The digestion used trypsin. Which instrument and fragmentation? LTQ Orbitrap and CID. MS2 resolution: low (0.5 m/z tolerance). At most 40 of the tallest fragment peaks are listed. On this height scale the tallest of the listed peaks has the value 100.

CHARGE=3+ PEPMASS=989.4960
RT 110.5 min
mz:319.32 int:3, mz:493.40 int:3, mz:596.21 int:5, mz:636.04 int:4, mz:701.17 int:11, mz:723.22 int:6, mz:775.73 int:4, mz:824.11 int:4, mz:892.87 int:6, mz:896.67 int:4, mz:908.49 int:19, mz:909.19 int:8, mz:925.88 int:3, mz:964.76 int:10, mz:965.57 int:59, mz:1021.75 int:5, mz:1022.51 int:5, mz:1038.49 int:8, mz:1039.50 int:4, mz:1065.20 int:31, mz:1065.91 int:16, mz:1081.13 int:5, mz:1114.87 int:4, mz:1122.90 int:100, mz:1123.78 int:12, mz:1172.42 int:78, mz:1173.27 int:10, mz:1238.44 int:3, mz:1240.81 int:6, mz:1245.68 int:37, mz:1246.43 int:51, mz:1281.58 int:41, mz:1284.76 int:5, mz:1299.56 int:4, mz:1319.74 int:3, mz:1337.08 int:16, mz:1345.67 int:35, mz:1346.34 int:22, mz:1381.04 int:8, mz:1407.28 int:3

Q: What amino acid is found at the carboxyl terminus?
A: Lysine [K].

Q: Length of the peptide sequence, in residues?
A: 24 residues in total.

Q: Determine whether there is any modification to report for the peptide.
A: The answer is no.

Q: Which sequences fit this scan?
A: YLEAFVDSLINWDYVLERYEEATK (probable)

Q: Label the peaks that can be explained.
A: 319.32 -> y3 | 896.67 -> y7 | 701.17 -> y11^2+ | 908.49 -> y14^2+ | 964.76 -> y15^2+ | 1021.75 -> y16^2+ | 1065.20 -> y17^2+ | 1122.90 -> y18^2+ | 1172.42 -> y19^2+ | 1245.68 -> y20^2+ | 1281.58 -> y21^2+ | 1345.67 -> y22^2+ | 1038.49 -> b9 | 596.21 -> a5 | 1337.08 -> y22-18^2+ or y22-17^2+ | 1039.50 -> b9 M+1

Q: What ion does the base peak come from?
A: m/z: 1122.90 | Ion: y18^2+ | Description: the last 18 residues (DSLINWDYVLERYEEATK), charge 2+

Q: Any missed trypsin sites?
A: Total missed: 1 (after R18).